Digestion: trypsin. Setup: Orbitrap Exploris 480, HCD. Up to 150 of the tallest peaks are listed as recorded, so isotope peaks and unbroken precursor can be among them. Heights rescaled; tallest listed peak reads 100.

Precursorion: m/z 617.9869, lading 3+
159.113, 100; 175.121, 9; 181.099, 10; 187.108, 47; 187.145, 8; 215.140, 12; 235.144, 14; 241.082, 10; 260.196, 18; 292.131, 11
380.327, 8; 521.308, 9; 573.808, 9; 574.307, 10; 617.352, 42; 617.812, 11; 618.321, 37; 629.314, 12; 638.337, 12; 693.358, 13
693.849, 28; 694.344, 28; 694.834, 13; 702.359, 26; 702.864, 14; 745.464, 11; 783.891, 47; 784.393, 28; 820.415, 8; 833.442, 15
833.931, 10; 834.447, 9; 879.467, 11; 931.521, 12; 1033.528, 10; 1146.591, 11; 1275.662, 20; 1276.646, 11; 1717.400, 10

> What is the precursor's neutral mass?
1850.939 Da, i.e. (m/z − 1.00728) × 3.

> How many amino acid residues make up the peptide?
16 residues long.

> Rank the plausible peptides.
SVVYQETNGETRVEIK
ID confidence: secure

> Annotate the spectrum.
| m/z | ion |
|---|---|
| 159.113 | a2 |
| 187.108 | b2 |
| 260.196 | y2 |
| 292.131 | internal YQ |
| 573.808 | y10^2+ |
| 574.307 | y10^2+ 13C |
| 693.358 | y12-H2O^2+ |
| 693.849 | y12-NH3^2+ |
| 702.359 | y12^2+ |
| 702.864 | y12^2+ 13C |
| 783.891 | y13^2+ |
| 784.393 | y13^2+ 13C |
| 931.521 | y8 |
| 1275.662 | y11 |

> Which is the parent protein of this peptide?
Phosphoribosyl pyrophosphate synthase-associated protein 1 (Prpsap1, Q9D0M1), residues 37 to 52.